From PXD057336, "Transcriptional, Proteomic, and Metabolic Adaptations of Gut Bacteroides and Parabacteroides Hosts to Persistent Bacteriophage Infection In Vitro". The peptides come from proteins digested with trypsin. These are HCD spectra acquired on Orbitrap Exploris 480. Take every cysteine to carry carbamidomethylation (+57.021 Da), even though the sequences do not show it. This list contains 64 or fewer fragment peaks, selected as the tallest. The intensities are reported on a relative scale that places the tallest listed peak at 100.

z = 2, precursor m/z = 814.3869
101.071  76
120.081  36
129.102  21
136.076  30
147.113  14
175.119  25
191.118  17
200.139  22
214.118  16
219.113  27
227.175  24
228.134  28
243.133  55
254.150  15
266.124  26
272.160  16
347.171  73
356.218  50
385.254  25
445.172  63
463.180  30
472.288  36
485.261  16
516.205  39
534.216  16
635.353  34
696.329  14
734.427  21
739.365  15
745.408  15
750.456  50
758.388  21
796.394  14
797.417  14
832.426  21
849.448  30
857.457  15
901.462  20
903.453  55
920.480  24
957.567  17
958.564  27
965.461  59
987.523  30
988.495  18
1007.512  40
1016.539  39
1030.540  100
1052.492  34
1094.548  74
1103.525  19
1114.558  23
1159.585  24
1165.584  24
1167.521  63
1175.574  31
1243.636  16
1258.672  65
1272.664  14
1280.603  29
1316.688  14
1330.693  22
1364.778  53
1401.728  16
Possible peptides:
1) [-17.0265]-QSYTASSADVYSPIR [0.99]
Mods: cyclisation to pyroglutamate on the N-terminus; Formula: C71H106N18O26; Calculated mass: 1626.7526 Da; Error: +4.1 ppm; Share of listed intensity explained: 33%; Cleavages seen: 10 of 14; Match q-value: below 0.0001
Fragment ions: [(101.07, "imm(Q)"), (136.08, "imm(Y)"), (175.12, "y(1)"), (385.25, "y(3)"), (445.17, "b(4)-H2O"), (463.18, "b(4)"), (472.29, "y(4)"), (516.21, "b(5)-H2O"), (534.22, "b(5)"), (635.35, "y(5)"), (734.43, "y(6)"), (832.43, "y(7)-NH3"), (849.45, "y(7)"), (903.45, "y(8)-NH3"), (920.48, "y(8)"), (1007.51, "y(9)"), (1094.55, "y(10)"), (1165.58, "y(11)")]
Likely also present: FAQIDSPESGIM[+15.9949]TSK/2 at m/z 813.88, with y(1) 147.11, b(2) 219.11, b(3) 347.17, y(7) 739.37, y(9) 965.46, y(10) 1052.49, y(11) 1167.52, y(12) 1280.60